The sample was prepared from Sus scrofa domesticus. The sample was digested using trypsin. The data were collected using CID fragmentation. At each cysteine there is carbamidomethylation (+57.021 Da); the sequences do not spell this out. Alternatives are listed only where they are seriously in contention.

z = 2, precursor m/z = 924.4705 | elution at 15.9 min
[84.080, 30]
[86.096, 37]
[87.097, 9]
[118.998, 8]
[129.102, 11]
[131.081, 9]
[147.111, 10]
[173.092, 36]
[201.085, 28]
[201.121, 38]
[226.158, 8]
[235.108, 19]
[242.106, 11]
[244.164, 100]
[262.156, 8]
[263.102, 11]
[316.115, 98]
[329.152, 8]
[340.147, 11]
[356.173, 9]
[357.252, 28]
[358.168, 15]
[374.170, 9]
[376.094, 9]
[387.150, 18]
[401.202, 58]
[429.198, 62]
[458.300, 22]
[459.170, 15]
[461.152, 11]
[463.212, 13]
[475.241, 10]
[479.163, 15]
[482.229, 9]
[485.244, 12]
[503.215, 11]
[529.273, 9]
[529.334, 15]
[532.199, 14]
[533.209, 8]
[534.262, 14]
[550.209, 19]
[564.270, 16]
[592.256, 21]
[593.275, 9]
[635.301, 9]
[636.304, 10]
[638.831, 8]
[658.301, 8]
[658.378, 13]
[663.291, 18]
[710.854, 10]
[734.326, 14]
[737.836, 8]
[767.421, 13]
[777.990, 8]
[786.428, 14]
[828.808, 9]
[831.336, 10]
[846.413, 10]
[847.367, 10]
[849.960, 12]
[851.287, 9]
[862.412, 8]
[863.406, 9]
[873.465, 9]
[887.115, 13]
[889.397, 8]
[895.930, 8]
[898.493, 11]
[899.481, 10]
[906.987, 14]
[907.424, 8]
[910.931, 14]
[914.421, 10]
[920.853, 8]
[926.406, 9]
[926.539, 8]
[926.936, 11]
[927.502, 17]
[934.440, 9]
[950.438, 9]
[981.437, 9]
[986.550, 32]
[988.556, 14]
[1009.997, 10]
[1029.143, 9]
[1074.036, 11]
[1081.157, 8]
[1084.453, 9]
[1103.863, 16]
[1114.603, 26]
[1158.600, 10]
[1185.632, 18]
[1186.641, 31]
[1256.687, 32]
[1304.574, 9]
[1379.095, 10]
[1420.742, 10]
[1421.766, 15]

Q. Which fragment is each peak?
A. 147.111 (y1) | 244.164 (y2) | 357.252 (y3) | 458.300 (y4) | 529.334 (y5) | 658.378 (y6) | 786.428 (y7) | 986.550 (y9) | 1114.603 (y10) | 1185.632 (y11) | 1256.687 (y12) | 201.085 (b2) | 316.115 (b3) | 429.198 (b4) | 592.256 (b5) | 663.291 (b6) | 734.326 (b7) | 129.102 (y1-18) | 173.092 (a2) | 401.202 (a4) | 635.301 (a6) | 358.168 (internal AAQS) | 84.080 (imm. K-17) | 86.096 (imm. L/I)

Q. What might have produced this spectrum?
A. AEDIYAAQSLQEATLPK (0.99)